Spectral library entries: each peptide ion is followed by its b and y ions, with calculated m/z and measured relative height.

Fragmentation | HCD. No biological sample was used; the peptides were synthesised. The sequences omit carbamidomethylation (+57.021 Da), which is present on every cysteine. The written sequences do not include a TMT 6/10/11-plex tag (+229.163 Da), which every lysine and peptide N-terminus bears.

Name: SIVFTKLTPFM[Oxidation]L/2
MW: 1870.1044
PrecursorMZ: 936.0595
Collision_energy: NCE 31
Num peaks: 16
279.137 9 y2+
317.202 18 b1+
430.286 25 b2+
523.258 33 y4+
529.355 25 b3+
567.868 15 b6++
624.306 8 y5+
624.410 24 b7++
674.934 100 b8++
676.423 10 b4+
777.471 6 b5+
796.994 39 b10++
870.512 17 b11++
1134.729 7 b6+
1247.813 14 b7+
1348.860 18 b8+

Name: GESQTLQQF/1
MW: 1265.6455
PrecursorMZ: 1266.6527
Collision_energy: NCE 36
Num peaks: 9
166.086 3 y1+
287.192 10 b1+
416.234 44 b2+
503.266 40 b3+
631.325 99 b4+
732.373 100 b5+
845.457 47 b6+
973.515 44 b7+
1101.574 9 b8+

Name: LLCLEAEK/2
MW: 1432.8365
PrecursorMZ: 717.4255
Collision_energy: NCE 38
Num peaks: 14
343.254 100 b1+
376.276 58 y1+
456.338 48 b2+
505.318 22 y2+
576.355 42 y3+
616.369 35 b3+
705.398 26 y4+
729.453 15 b4+
818.482 16 y5+
858.496 27 b5+
929.533 11 b6+
978.513 22 y6+
1058.575 9 b7+
1091.597 18 y7+